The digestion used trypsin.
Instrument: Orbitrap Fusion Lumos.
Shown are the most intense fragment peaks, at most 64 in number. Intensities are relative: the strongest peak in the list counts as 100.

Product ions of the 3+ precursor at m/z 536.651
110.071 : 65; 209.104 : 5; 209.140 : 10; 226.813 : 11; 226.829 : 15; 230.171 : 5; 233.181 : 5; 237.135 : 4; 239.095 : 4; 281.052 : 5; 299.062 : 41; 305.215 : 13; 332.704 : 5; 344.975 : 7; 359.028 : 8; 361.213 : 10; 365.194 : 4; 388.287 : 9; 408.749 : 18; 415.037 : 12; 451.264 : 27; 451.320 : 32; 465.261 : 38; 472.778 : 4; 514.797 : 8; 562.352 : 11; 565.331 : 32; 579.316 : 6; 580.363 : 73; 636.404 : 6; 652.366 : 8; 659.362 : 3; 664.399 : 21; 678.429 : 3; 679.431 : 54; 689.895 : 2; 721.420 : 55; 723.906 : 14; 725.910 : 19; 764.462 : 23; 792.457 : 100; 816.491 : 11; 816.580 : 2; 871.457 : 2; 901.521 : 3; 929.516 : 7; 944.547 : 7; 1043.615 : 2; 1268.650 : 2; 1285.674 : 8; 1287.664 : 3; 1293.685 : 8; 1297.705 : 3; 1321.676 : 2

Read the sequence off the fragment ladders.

Precursor record: m/z 536.651 | charge 3+ | neutral mass 1606.931 Da.

y-ion ladder, read starting at the C-terminus, from H2O plus a proton (19.018):
y1 451.320: +432.302 = K(+304.21)
y2 580.363: +129.043 = E
y3 679.431: +99.068 = V
y4 816.491: +137.060 = H
y? 944.547: +128.056 = a gap (could be Q, or A + G, in either order)
y? 1043.615: +99.068 = V
Last y ion to whole peptide (MH+): 564.32 = a gap (could be L/I + M(+15.99), or P + Y, after taking off the terminal +304.21, in either order)

b series, read from the N-terminus, starting from a proton (1.007):
b2 565.331: +564.324 = a gap (could be L/I + M(+15.99), or P + Y, after taking off the terminal +304.21, in either order)
b3 664.399: +99.068 = V
b4 721.420: +57.021 = G
b5 792.457: +71.037 = A
b6 929.516: +137.059 = H
Beyond the last b ion, up to the whole peptide (MH+, less water): 660.41 = residues left unassigned

These steps get as far as <564.324>VGAHVEK[+304.2071], leaving the gaps open.

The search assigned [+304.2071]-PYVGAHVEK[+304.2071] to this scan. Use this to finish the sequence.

[+304.2071]-PY weighs 564.323, for the gap of 564.324.
Calculated mass 1606.933 Da; observed 1606.931 Da.

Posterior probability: 99%
Explained peaks:
451.32  y1+
580.36  y2+
679.43  y3+
816.49  y4+
408.75  y4++
944.55  y6+
472.78  y6++
1043.62  y7+
565.33  b2+
664.40  b3+
721.42  b4+
792.46  b5+
929.52  b6+
465.26  b6++
514.80  b7++
579.32  b8++
562.35  y2-H2O+
636.40  a3+
764.46  a5+
901.52  a6+
209.10  int AH
209.14  int HV-CO
237.14  int HV
365.19  int VGAH
110.07  Imm-H
305.22  whole tag